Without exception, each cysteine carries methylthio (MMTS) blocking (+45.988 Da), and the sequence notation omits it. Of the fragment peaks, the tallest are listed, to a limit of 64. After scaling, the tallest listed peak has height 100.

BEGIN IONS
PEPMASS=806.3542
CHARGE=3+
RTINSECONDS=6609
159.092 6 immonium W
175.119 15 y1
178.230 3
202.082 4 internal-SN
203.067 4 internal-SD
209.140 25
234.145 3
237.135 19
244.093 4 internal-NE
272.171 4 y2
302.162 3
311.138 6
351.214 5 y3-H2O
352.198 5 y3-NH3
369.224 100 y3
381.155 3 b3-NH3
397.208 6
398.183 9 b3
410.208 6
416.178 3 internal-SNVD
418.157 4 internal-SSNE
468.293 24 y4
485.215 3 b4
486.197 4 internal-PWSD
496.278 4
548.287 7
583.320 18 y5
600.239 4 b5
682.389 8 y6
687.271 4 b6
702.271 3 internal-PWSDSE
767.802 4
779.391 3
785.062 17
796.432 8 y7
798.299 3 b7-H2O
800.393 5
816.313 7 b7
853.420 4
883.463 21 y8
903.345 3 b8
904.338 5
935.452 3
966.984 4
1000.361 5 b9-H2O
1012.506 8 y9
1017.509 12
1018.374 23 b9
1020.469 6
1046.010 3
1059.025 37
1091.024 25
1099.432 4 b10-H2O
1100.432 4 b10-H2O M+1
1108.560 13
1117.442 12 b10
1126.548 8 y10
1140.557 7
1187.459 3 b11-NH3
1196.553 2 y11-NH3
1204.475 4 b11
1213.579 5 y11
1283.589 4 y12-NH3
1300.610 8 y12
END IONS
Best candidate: NPWSDSESDVSSNESNVDVPPR, probability 0.99
Theoretical neutral mass: 2416.0415 Da; Bond coverage: 19 of 21; From protein: DNA topoisomerase 2-alpha (Top2a, Q01320); Species: Mus musculus

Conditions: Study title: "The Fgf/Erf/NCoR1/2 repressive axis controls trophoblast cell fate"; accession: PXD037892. Material from Mus musculus was analysed. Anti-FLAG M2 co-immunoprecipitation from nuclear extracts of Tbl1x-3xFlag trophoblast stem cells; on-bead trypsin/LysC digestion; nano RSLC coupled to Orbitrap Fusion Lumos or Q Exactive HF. Sample conditions: strain: TSGFP trophoblast stem cell line; material: trophoblast stem cells; genotype: Tbl1x-3xFlag overexpression; treatment: PD0325901; dose: 3 µM; extract: anti-FLAG co-immunoprecipitation of nuclear extract, on-bead digest; method: Orbitrap Fusion Lumos. Peptides were produced with trypsin as the protease. Spectra were acquired by HCD fragmentation.